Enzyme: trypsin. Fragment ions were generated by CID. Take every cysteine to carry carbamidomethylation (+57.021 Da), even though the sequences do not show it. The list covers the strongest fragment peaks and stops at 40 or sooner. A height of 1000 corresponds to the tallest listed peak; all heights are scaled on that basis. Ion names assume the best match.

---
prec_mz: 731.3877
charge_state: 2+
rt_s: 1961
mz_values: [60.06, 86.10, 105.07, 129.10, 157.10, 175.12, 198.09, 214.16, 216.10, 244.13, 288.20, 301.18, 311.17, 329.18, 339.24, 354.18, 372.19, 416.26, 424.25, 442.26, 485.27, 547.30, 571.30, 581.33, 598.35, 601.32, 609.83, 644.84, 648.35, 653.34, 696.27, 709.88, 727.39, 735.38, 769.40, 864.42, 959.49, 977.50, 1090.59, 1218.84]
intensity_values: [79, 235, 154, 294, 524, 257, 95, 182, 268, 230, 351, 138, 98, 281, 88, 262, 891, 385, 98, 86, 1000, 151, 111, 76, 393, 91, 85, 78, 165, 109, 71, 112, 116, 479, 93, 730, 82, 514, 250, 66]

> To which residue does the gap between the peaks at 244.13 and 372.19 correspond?
The gap is 128.06, which matches glutamine (Q), residue mass 128.06.

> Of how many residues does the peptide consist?
12 amino acid residues.

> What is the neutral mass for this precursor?
The calculation (m/z − 1.00728) × 2 returns 1460.761 Da.

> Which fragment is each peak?
175.12 is y1 +R; 288.20 is y2 +I; 416.26 is y3 +Q; 547.30 is y4 +M; 648.35 is y5 +T; 735.38 is y6 +S; 864.42 is y7 +E; 977.50 is y8 +L; 1090.59 is y9 +L; 609.83 is y10++ +Q; 653.34 is y11++ +S; 157.10 is b1 +[+43.0058]-L; 244.13 is b2 +S; 372.19 is b3 +Q; 485.27 is b4 +L; 598.35 is b5 +L; 727.39 is b6 +E; 959.49 is y8-H2O; 601.32 is y10-NH3++; 644.84 is y11-NH3++; 354.18 is b3-H2O; 581.33 is b5-NH3; 129.10 is a1; 198.09 is int(SQ-H2O); 216.10 is int(SQ); 311.17 is int(SQL-H2O); 329.18 is int(SQL); 442.26 is int(SQLL); 86.10 is L/I immonium

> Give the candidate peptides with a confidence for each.
[+43.0058]-LSQLLESTMQIR
Probability: 0.90
Could also be: -

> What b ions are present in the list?
b1, b2, b3, b4, b5 and b6.

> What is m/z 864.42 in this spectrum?
The annotation at m/z 864.42 is y7, which stands for the last 7 residues (ESTMQIR), charge 1+.

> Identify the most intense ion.
The peak at m/z 485.27 belongs to b4, i.e. the first 4 residues (LSQL), charge 1+.

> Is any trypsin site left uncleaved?
Missed cleavages: none.